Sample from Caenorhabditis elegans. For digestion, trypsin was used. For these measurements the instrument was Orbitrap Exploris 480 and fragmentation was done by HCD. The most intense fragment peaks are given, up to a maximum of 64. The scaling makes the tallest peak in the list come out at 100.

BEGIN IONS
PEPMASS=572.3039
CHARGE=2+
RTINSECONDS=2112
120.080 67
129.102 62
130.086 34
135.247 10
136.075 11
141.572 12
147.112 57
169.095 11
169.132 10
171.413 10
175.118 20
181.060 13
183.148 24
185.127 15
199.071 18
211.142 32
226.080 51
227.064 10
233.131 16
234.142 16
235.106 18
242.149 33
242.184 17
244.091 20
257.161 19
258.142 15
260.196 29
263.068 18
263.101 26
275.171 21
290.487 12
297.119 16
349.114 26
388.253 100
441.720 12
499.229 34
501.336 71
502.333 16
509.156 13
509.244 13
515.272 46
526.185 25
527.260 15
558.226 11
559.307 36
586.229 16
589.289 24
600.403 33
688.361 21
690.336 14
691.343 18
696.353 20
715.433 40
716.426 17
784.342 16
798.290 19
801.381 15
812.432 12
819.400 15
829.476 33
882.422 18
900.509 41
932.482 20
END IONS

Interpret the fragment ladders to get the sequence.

The precursor sits at m/z 572.3039 with charge 2+, so the neutral mass is 1142.593 Da.

y series, read from the C-terminus, starting from water plus a proton (19.018):
y1 147.112: +128.094 = K
y2 260.196: +113.084 = L/I
y 388.253: +128.057 = a gap consistent with Q, or A + G
y 501.336: +113.083 = L/I
y 600.403: +99.067 = V
y 715.433: +115.030 = D
y 829.476: +114.043 = N
y 900.509: +71.033 = A
The gap from the last y ion to the whole peptide (MH+) is 243.09, which corresponds to a gap consistent with D + Q, or E + N, or G + W

Partial sequence: [243.09 Da]ANDVL[128.057 Da]LK. Any L could be I.

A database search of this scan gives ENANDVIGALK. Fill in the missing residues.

243.09 = EN (calculated 243.086)
128.057 = GA (calculated 128.059)
Total: 1142.593 Da calculated, 1142.593 Da from the precursor.

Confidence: 0.99
Interpreted peaks: 147.112 = y1, 260.196 = y2, 388.253 = y4, 501.336 = y5, 600.403 = y6, 715.433 = y7, 829.476 = y8, 900.509 = y9, 244.091 = b2, 129.102 = y1-H2O, 130.086 = y1-NH3, 242.184 = y2-H2O, 226.080 = b2-H2O, 227.064 = b2-NH3, 297.119 = b3-H2O, 526.185 = b5-H2O, 242.149 = int IGA